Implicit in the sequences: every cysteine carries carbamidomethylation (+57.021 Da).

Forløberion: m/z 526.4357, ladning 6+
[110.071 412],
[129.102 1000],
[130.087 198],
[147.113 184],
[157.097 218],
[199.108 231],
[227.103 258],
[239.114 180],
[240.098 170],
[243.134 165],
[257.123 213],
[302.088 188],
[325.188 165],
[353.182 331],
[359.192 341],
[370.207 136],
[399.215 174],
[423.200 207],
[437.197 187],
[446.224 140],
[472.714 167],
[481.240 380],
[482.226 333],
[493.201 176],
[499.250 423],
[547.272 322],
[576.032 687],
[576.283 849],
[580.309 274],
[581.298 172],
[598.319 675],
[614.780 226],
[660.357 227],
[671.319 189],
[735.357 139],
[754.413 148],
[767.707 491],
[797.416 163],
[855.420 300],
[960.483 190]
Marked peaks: y1 (147.113) | y3 (359.192) | y4 (446.224) | y5 (547.272) | y6 (660.357) | y7 (797.416) | y7 2+ (399.215) | y8 (960.483) | y15 2+ (855.420) | y19 3+ (735.357) | y20 3+ (767.707) | b2 (257.123) | b3 (370.207) | b4 (499.250) | b5 (598.319) | b7 (754.413) | y1-H2O (129.102) | y1-NH3 (130.087) | b2-H2O (239.114) | b2-NH3 (240.098) | b3-NH3 (353.182) | b4-H2O (481.240) | b4-NH3 (482.226) | b5-H2O (580.309) | b5-NH3 (581.298) | internal VG (157.097) | internal PE-CO (199.108) | internal PE (227.103) | internal IE (243.134) | internal PEEH (493.201) | immonium H (110.071)
Top hit: QQIEVVGVPEEHVSGHAFHLYHLTSPDK
Match confidence: near certain, 99%
Molecular formula: C142H213N39O43
Theoretical neutral mass: 3152.5679 Da
Precursor error: +0.8 ppm
Bonds covered: 15 of 27
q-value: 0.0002

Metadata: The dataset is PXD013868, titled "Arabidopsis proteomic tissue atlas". Biological source: Arabidopsis thaliana. Sample conditions: strain: Columbia-0; genotype: wild type. Protease used: trypsin. Fragment spectra were generated by HCD and measured on Q Exactive HF.